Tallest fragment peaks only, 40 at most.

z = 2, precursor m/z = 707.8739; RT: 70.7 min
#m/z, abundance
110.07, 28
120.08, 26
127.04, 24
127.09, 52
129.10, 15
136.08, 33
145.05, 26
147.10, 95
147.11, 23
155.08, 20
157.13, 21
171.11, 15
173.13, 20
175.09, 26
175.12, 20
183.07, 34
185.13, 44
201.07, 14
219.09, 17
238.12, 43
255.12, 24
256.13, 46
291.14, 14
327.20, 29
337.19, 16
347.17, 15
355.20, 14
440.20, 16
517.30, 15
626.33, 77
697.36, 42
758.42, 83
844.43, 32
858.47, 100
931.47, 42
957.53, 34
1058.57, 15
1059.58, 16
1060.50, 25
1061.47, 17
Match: AMGPTVGANVEQLK
Confidence in the match: very likely
Modified residues: none; Precursor error: +3.3 ppm; Cleavages seen: 5 of 13; Protein: Cilia- and flagella-associated protein 74 (CFAP74, D4P3R7); Species: Chlamydomonas reinhardtii; Precursor neutral mass: 1413.733 Da
Matched peaks: {"129.10": "y1-H2O+", "147.11": "y1+", "175.09": "a2+", "440.20": "b5-H2O+", "517.30": "y4+", "858.47": "y8+", "957.53": "y9+", "1058.57": "y10+"}

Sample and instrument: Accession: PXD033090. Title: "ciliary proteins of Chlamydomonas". The sample originates from Chlamydomonas reinhardtii. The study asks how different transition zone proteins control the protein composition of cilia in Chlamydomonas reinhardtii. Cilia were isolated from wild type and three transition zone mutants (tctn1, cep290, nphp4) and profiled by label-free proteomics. Recorded for this sample: strain: 21gr (CC-1690, mt+); genotype: wild type; material: cilia. The sample was digested using trypsin. Run on Q Exactive HF, fragmented with HCD.